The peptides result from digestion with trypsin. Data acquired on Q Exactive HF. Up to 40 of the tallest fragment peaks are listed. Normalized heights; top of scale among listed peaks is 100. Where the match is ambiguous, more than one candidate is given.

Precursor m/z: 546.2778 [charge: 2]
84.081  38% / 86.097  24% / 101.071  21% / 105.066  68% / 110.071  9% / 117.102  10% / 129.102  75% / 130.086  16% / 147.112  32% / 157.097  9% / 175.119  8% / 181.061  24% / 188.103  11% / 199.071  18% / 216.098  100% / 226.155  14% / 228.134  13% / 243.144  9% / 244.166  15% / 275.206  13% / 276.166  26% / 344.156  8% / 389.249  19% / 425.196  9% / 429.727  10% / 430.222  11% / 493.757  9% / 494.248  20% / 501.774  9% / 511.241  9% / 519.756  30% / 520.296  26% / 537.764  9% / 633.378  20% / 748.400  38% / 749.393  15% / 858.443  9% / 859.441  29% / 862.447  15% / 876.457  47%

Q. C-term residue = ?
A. K = lysine.

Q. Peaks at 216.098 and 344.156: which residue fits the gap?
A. gap=128.058; residue=glutamine (Q); residue mass=128.059

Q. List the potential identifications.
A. SQQDIMNKK, probability 99%

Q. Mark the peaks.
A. 147.112 is y1+ +K, 275.206 is y2+ +K, 389.249 is y3+ +N, 520.296 is y4+ +M, 633.378 is y5+ +I, 748.400 is y6+ +D, 876.457 is y7+ +Q, 216.098 is b2+ +SQ, 344.156 is b3+ +Q, 129.102 is y1-H2O+, 130.086 is y1-NH3+, 858.443 is y7-H2O+, 859.441 is y7-NH3+, 429.727 is y7-H2O++, 430.222 is y7-NH3++, 493.757 is y8-H2O++, 494.248 is y8-NH3++, 199.071 is b2-NH3+, 188.103 is a2+, 537.764 is prec-NH3++, 243.144 is internal NK, 84.081 is immonium K-NH3, 86.097 is immonium L/I, 101.071 is immonium Q

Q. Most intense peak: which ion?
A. The peak at m/z 216.098 belongs to b2+, i.e. the first 2 residues (SQ), charge 1+.

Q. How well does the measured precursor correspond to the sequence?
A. The theoretical m/z is 546.2793, which gives an error of -2.8 ppm.